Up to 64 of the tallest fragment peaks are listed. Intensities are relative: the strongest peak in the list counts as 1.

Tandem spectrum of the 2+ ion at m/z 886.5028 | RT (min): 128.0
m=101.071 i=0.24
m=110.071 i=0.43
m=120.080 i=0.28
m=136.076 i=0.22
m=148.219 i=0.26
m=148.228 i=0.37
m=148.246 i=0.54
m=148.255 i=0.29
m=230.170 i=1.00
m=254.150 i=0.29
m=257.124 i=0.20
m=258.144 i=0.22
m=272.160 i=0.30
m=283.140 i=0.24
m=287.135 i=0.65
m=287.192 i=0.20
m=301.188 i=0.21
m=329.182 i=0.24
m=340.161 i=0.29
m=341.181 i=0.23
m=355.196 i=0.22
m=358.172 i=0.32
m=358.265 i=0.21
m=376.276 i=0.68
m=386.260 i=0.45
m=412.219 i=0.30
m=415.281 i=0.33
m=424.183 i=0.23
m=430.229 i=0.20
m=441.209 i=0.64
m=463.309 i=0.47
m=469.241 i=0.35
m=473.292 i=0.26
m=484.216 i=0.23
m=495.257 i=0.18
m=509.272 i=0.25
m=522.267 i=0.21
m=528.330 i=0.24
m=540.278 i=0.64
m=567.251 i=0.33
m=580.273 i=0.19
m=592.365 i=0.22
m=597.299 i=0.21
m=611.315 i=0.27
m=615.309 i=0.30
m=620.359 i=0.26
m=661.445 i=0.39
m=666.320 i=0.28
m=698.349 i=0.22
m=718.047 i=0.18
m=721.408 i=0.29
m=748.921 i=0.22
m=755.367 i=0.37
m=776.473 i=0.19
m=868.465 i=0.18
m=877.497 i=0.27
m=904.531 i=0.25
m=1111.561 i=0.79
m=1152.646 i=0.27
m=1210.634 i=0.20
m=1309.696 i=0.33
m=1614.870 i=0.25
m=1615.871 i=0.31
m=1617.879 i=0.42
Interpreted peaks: {"y1 +K[+229.1629]": 376.28, "y2 +S": 463.31, "y4 +VV": 661.45, "y5 +D": 776.47, "y7 +GA": 904.53, "y9 +TF": 1152.65, "b1 +[+229.1629]-G": 287.19, "b2 +V": 386.26, "b3 +S": 473.29, "b4 +F": 620.36, "b5 +T": 721.41, "b9": 1111.56, "b10 +V": 1210.63, "b11 +V": 1309.70, "a2": 358.27, "a4": 592.37, "precursor-H2O²⁺": 877.50, "immonium F": 120.08, "cleaved tag": 230.17}
What it could be:
  [+229.1629]-GVSFTFGADVVSK[+229.1629]: near certain
Monoisotopic mass: 1770.9922 Da; Intensity explained: 35%; Cleavages seen: 11 of 12; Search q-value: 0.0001; Organism: Felis catus; Observed mass: 1770.991 Da; Stretches of unproven order: G7-A8

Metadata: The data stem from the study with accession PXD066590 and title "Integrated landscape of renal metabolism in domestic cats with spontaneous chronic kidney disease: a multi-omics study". Species of origin: Felis catus. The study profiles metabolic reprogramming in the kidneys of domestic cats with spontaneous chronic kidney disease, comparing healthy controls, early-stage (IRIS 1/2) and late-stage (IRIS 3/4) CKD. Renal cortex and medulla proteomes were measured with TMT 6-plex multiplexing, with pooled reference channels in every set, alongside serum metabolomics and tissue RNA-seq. Experimental condition: material: kidney medulla. enzyme=trypsin. Acquisition instrument: Orbitrap Fusion Lumos.